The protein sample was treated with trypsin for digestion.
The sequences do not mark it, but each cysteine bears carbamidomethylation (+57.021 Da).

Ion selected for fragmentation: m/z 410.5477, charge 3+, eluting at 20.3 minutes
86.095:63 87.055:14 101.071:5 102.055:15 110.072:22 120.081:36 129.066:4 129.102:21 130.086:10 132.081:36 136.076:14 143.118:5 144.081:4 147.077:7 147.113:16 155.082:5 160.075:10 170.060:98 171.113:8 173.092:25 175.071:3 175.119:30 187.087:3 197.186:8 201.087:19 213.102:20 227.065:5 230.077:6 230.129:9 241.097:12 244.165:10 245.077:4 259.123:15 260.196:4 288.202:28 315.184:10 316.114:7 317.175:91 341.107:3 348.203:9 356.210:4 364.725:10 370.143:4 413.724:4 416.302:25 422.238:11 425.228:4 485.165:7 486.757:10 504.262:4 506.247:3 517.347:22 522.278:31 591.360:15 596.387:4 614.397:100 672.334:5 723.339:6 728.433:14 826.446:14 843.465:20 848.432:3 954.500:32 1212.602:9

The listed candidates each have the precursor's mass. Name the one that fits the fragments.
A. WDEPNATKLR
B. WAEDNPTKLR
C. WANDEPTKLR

Best fit: B

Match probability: 99%
Peak identities:
86.095: imm. L/I
87.055: imm. N
102.055: imm. E
173.092: int(AE-CO)
175.119: y1
201.087: int(AE)
227.065: int(ED-H2O)
230.077: int(DN)
230.129: a2
245.077: int(ED)
288.202: y2
316.114: int(AED)
356.210: y6-NH3(2+)
364.725: y6(2+)
413.724: y7-NH3(2+)
416.302: y3
422.238: y7(2+)
486.757: y8(2+)
517.347: y4
522.278: y9(2+)
596.387: y5-H2O
614.397: y5
728.433: y6
826.446: y7-NH3
843.465: y7
954.500: y8-H2O